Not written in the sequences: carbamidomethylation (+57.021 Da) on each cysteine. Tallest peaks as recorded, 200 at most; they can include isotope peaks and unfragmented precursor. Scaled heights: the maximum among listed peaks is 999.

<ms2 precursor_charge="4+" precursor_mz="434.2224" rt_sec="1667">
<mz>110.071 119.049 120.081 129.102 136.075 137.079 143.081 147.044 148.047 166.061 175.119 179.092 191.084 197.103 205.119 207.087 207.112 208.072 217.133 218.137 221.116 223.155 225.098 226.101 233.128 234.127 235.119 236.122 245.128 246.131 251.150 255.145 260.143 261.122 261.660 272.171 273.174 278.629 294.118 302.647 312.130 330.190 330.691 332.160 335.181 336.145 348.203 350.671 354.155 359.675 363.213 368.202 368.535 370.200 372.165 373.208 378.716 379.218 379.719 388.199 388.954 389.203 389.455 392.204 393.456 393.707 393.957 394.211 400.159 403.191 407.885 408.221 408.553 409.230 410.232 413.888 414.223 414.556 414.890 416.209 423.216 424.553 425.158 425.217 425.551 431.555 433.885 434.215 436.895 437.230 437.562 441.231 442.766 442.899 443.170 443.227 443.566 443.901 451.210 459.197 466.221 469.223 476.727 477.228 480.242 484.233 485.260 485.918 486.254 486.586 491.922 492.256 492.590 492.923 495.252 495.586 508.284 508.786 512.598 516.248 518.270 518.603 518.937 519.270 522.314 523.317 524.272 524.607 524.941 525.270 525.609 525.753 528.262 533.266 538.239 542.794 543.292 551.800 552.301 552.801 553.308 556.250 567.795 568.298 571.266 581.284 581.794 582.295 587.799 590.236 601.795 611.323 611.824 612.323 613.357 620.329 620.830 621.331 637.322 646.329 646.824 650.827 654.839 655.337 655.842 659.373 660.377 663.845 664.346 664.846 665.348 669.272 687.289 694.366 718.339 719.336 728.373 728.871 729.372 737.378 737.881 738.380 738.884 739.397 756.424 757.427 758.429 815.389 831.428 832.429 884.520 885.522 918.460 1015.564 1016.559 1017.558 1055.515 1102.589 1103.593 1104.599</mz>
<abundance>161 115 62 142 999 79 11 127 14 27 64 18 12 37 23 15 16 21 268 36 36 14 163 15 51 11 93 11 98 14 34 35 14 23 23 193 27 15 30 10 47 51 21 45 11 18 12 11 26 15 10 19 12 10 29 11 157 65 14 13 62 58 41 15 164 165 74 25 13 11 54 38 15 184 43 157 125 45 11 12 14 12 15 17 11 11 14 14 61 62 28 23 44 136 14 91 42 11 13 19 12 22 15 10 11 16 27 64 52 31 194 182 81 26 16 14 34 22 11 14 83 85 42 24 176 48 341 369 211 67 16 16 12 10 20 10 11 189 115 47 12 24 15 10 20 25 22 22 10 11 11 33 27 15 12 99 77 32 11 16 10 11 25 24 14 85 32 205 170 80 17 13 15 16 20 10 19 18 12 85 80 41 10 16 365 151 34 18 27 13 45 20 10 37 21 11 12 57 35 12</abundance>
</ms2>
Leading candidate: YPFSHSMKPHLHPR (99%)
Mods: none
Theoretical neutral mass: 1732.8620 Da
Backbone bonds with an ion: 13 of 13
From protein: Lysozyme g-like protein 2 (LYG2, Q86SG7)
Protein positions: 21-34
Neutral mass: 1732.860 Da
Order not fixed by the main ion series: none
Peak labels: imm Y = 136.075, y(13)+++ M+1 = 524.607, y(6) = 756.424, y(13)+++ = 524.272, internal-PF-CO = 217.133, y(13)+++ M+2 = 524.941, y(11)++ = 663.845, y(12)+++ = 491.922, y(2) = 272.171, y(9)++ = 551.800, y(3) = 409.230, y(12)+++ M+1 = 492.256, y(4) = 522.314, y(11)++ M+1 = 664.346, y(13)++++ M+1 = 393.707, y(13)++++ = 393.456, internal-SH = 225.098, imm H = 110.071, y(6)++ = 378.716, y(10)+++ = 413.888, y(6) M+1 = 757.427, y(11)+++ = 442.899, y(10)+++ M+1 = 414.223, y(9)++ M+1 = 552.301, y(10)++ = 620.329, internal-PF = 245.128, internal-PH = 235.119, y(12)++ = 737.378, y(5) = 659.373, y(12)+++ M+2 = 492.590, y(12)++ M+1 = 737.881, y(11)++ M+2 = 664.846, imm Y M+1 = 137.079, y(10)++ M+1 = 620.830, y(13)++++ M+2 = 393.957, y(6)++ M+1 = 379.218, y(1) = 175.119, imm F = 120.081, y(9) = 1102.589, y(5)++ = 330.190, a(2) = 233.128, y(4) M+1 = 523.317, y(9)++ M+2 = 552.801, internal-SHS = 312.130, y(7) = 884.520, internal-PFS = 332.160, y(10)+++ M+2 = 414.556, y(7)++ = 442.766, y(3) M+1 = 410.232, y(12)++ M+2 = 738.380, internal-SH-CO = 197.103, y(8) = 1015.564, internal-PF-CO M+1 = 218.137, y(2)-NH3 = 255.145, y(9) M+1 = 1103.593, internal-HL = 251.150, y(8)++ = 508.284, y(6) M+2 = 758.429, y(10)-H2O++ = 611.323, y(10)++ M+2 = 621.331, y(5) M+1 = 660.377, internal-SHS-H2O = 294.118, internal-FSH = 372.165, y(2) M+1 = 273.174, internal-PHLH = 485.260, y(10)-H2O++ M+1 = 611.824, internal-FSH-H2O = 354.155, y(12)+++ M+3 = 492.923, y(11)-H2O++ = 654.839, y(13)++++ M+3 = 394.211, internal-PFSHS = 556.250, y(11)-H2O++ M+1 = 655.337, b(2) = 261.122, y(4)++ = 261.660, y(3)++ = 205.119, y(8)++ M+1 = 508.786, y(8) M+1 = 1016.559, y(5)++ M+1 = 330.691, y(7) M+1 = 885.522, internal-FSHS = 459.197, y(9)+++ = 368.202, y(12)-H2O++ = 728.373, y(12)-H2O++ M+1 = 728.871, y(11)++ M+3 = 665.348, internal-HSMK = 484.233, y(6)-NH3 = 739.397, internal-SH M+1 = 226.101, internal-SH-H2O = 207.087, y(10)-H2O++ M+2 = 612.323, y(3)-NH3 = 392.204, internal-PFSHSM = 687.289, internal-PF M+1 = 246.131, internal-HL-CO = 223.155, y(6)++ M+2 = 379.719, internal-SHSM = 443.170, internal-MK = 260.143, y(11)-H2O++ M+2 = 655.842, y(12)-H2O++ M+2 = 729.372, internal-PHL = 348.203, y(9)+++ M+1 = 368.535, y(9) M+2 = 1104.599, y(9)++ M+3 = 553.308, y(8) M+2 = 1017.558, y(10)+++ M+3 = 414.890, y(9)-NH3++ = 543.292, internal-PH M+1 = 236.122, y(12)++ M+3 = 738.884, y(6)-NH3++ = 370.200, y(9)-H2O++ = 542.794, internal-KPH = 363.213

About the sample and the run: The sample was sourced from Homo sapiens. Fragment ions were generated by HCD.